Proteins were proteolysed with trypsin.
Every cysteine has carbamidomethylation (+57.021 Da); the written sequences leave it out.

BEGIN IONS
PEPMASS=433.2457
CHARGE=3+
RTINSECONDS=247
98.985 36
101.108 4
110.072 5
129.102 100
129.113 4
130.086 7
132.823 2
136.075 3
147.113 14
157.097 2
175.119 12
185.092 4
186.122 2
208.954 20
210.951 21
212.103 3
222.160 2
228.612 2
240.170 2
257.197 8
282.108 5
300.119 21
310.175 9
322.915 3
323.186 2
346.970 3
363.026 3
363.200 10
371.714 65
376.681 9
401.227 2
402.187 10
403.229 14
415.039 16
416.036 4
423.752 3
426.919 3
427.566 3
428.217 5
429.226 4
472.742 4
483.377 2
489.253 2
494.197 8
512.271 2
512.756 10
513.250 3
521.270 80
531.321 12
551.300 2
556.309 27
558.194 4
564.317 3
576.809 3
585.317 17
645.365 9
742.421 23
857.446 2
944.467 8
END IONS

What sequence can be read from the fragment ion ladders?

The precursor sits at m/z 433.2457 with charge 3+, so the neutral mass is 1296.715 Da.

Series: y; read from: C-terminus; start: water plus a proton (19.018):
y1 175.119: +156.101 = R
y3 403.229: +228.110 = possibly D + L/I, or E + V, or M + P
y4 531.321: +128.092 = K
y5 645.365: +114.044 = N
y6 742.421: +97.056 = P
y7 857.446: +115.025 = D
Mass difference, last y ion to MH+: 440.28 = a gap that this step does not resolve

b ladder, starting at 1.007 for a proton, read from the N-terminus:
b2 257.197: +256.190 = maybe K + K
b? 556.309: +299.112 = a gap that this step does not resolve

Given the precursor mass, the b ion at 257.197 and the y ion at 857.446 break bonds that are 184.09 apart: possibly P + S

Partial sequence: [256.190][184.09]DPNK[228.110]R.

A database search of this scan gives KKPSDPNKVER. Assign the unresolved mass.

The gap of 256.190 is KK, calculated 256.190.
The gap of 184.09 is PS, calculated 184.085.
The gap of 228.110 is VE, calculated 228.111.
The whole peptide comes to 1296.715 Da, against 1296.715 measured.

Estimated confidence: 99%
Annotation: 101.11 a1 | 129.10 b2²⁺ | 129.11 immonium R | 157.10 internal PS-CO | 175.12 y1 | 185.09 internal PS | 212.10 internal PN | 240.17 b2-NH3 | 257.20 b2 | 282.11 internal PSD-H2O | 300.12 internal PSD | 323.19 y5²⁺ | 363.20 y6-NH3²⁺ | 371.71 y6²⁺ | 403.23 y3 | 427.57 p-NH3³⁺ | 429.23 y7²⁺ | 472.74 y8²⁺ | 512.76 y9-NH3²⁺ | 521.27 y9²⁺ | 531.32 y4 | 556.31 b5 | 576.81 y10-NH3²⁺ | 585.32 y10²⁺ | 645.37 y5 | 742.42 y6 | 857.45 y7